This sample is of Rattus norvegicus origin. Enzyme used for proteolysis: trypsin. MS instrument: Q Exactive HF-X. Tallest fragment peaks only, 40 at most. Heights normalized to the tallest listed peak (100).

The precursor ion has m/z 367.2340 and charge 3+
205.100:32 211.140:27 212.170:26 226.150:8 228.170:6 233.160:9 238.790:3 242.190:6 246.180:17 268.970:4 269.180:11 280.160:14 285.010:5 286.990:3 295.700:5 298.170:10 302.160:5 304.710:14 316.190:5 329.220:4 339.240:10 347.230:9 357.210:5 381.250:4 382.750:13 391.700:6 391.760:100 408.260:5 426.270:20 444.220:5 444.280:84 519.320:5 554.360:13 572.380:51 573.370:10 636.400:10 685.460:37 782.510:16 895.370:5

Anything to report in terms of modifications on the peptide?
No.

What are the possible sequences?
GFIPLKPTVK
Reliability: 0.99

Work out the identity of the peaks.
b_2 (205.100), y_2-H2O (228.170), y_2 (246.180), y_3-H2O (329.220), int. PLK (339.240), y_3 (347.230), y_7-H2O 2+ (382.750), y_7 2+ (391.760), y_4-H2O (426.270), y_4 (444.280), y_5-H2O (554.360), y_5 (572.380), y_6 (685.460), y_7 (782.510)

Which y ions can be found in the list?
y2, y3, y4, y5, y6 and y7.

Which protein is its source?
Alpha-1-inhibitor 3 (A1i3, P14046), residues 1391 to 1400; it is shared, with other genes numbering 10.

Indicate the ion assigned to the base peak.
The ion observed at m/z 391.760 is y_7 2+. It represents the last 7 residues (PLKPTVK), charge 2+.

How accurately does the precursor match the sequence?
The error is 0.0 ppm, given a calculated m/z of 367.2340.